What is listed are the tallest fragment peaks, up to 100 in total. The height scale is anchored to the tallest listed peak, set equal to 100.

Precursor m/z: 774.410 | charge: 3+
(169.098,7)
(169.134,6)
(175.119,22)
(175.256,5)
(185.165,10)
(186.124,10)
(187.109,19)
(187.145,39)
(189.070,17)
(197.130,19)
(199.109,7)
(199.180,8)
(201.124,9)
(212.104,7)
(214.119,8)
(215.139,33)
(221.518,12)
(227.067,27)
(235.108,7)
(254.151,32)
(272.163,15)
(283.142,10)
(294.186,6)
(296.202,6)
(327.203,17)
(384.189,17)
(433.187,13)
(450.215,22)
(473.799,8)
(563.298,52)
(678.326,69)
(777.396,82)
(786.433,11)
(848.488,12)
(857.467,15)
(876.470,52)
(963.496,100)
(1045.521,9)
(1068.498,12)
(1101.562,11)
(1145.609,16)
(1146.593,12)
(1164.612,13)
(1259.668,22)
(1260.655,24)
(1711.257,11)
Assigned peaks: y8 (963.496), y5 (678.326), b8 (876.470), y4 (563.298), a2 (187.145), b2 (215.139), b3-H2O (254.151), y1 (175.119), y3 (450.215), b12 (1259.668), int VS (187.109), b2-H2O (197.130), int PTAN (384.189), int GM (189.070), b11 (1145.609), b3 (272.163), y3-NH3 (433.187), a8 (848.488), int NV-CO (186.124), int NV (214.119), int VS-H2O (169.098), int PT (199.109)
Match: LTGMAFRVPTANVSVVDLTC[Propionamide]R (99%)
Monoisotopic mass: 2320.2032 Da; Bond coverage: 10 of 20; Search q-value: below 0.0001; Protein: Glyceraldehyde-3-phosphate dehydrogenase (GAPDH, P04406); Position in protein: 228-248; Organism: Homo sapiens; Neutral mass: 2320.208 Da; Order not shown by the fragments: L1-T2, M4-V8, P9-A11, S14-V16, T19-C20

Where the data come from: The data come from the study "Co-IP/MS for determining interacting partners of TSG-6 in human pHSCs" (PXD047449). The sample comes from Homo sapiens. The sample: material: primary hepatic stellate cells; treatment: vehicle (PBS); time: 1 h; extract: anti-His tag co-immunoprecipitation. Proteins were cut into peptides with trypsin. Note that the data were acquired on Orbitrap Fusion with HCD fragmentation.